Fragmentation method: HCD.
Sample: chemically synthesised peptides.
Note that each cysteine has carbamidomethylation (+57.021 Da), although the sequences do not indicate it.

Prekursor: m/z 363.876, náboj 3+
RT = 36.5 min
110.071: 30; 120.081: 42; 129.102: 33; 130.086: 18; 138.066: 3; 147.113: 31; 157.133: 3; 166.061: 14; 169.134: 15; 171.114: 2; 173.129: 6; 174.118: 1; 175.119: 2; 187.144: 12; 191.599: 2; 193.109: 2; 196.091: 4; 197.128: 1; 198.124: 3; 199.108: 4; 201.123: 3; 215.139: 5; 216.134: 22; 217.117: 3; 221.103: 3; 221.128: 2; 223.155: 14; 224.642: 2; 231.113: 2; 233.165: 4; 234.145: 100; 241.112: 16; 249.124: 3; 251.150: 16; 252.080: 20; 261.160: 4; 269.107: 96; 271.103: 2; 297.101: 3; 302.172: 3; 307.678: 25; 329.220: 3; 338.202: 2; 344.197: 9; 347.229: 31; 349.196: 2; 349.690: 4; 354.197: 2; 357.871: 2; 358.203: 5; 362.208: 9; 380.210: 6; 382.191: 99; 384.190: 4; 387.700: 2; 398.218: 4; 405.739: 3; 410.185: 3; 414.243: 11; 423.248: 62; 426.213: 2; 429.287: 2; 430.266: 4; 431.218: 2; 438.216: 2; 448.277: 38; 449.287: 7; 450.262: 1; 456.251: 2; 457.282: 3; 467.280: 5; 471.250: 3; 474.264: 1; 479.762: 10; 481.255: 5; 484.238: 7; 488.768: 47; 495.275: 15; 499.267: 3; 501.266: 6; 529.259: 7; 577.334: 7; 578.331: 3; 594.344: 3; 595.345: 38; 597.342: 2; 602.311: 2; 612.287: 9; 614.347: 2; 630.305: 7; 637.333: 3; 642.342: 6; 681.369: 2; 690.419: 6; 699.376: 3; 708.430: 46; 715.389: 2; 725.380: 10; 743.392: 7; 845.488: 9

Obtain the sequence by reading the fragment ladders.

The precursor's neutral mass is 1088.606 Da, given m/z 363.876 and charge 3+.

y ions read from the C-terminal end; the starting point is water plus a proton (19.018):
y1 147.113: +128.095 = K
y2 234.145: +87.032 = S
y3 347.229: +113.084 = L/I
y4 448.277: +101.048 = T
y5 595.345: +147.068 = F
y6 708.430: +113.085 = L/I
y7 845.488: +137.058 = H
Delta mass, final y ion to intact peptide (MH+): 244.13 = possibly F + P, or L/I + M (order not shown)

Here is the b series, read from the N-terminus and starting from a proton (1.007):
b? 382.191: +381.184 = a stretch of undetermined residues
b? 495.275: +113.084 = L/I
b? 642.342: +147.067 = F
b? 743.392: +101.050 = T
Delta mass, final b ion to full peptide (MH+ minus water): 328.21 = a stretch of undetermined residues

Sequence with mass gaps: [244.13 Da]HLFTLSK. Any L could be I.

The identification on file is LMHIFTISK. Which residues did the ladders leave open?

- LM: calculated 244.125, observed 244.13
Whole peptide: calculated 1088.605 Da, measured 1088.606.

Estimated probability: 99%
Peaks accounted for: 110.071: imm H; 120.081: imm F; 129.102: y1-H2O+; 130.086: y1-NH3+; 147.113: y1+; 173.129: internal IS-CO; 174.118: y3++; 187.144: internal TI-CO; 191.599: b3++; 197.128: internal TI-H2O; 201.123: internal IS; 215.139: internal TI; 216.134: y2-H2O+; 217.117: y2-NH3+; 221.128: internal FT-CO; 223.155: internal HI-CO; 224.642: y4++; 231.113: internal FT-H2O; 233.165: internal IF-CO; 234.145: y2+; 241.112: internal MH-CO; 249.124: internal FT; 251.150: internal HI; 261.160: internal IF; 269.107: internal MH; 302.172: internal TIS; 329.220: y3-H2O+; 344.197: internal IFT-H2O; 347.229: y3+; 354.197: a3+; 357.871: parent-H2O+++; 358.203: parent-NH3+++; 362.208: internal IFT; 382.191: b3+; 398.218: internal HIF; 414.243: y7-H2O++; 423.248: y7++; 430.266: y4-H2O+; 448.277: y4+; 467.280: a4+; 479.762: y8-H2O++; 488.768: y8++; 495.275: b4+; 499.267: internal HIFT; 529.259: internal MHIF; 577.334: y5-H2O+; 595.345: y5+; 614.347: a5+; 642.342: b5+; 690.419: y6-H2O+; 708.430: y6+; 725.380: b6-H2O+; 743.392: b6+; 845.488: y7+